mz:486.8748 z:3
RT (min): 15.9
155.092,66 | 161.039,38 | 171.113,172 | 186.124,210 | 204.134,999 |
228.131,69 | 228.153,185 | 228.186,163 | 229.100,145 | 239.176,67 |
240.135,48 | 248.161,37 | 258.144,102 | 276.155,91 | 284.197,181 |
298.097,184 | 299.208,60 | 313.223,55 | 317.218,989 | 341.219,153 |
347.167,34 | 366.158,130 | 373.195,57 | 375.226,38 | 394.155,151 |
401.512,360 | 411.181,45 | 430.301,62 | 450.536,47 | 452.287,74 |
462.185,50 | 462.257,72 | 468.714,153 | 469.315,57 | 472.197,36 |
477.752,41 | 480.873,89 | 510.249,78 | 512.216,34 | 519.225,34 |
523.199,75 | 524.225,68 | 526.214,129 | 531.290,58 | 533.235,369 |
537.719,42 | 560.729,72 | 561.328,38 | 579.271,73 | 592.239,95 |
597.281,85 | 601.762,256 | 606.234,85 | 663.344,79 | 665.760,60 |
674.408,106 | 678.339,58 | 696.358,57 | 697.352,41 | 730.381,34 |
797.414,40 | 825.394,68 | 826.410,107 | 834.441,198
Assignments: 248.161 [y2 +TK], 468.714 [y7 2+], 533.235 [y8 2+ +E], 601.762 [y9 2+ +H], 401.512 [y9 3+], 394.155 [b3 +C[+39.9949]LH], 523.199 [b4 +E], 462.185 [b7 2+ +ERD], 526.214 [b8 2+ +Q], 606.234 [b9 2+ +C[+57.0215]], 519.225 [y4-NH3], 524.225 [y8-H2O 2+], 229.100 [a2], 366.158 [a3], 480.873 [precursor-H2O 3+]
Ranking: {"C[+39.9949]LHEERDQC[+57.0215]TK": 0.75}

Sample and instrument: The sample was sourced from Equus caballus. Cleavage enzyme: trypsin. Fragment spectra were generated by HCD and measured on Q Exactive HF.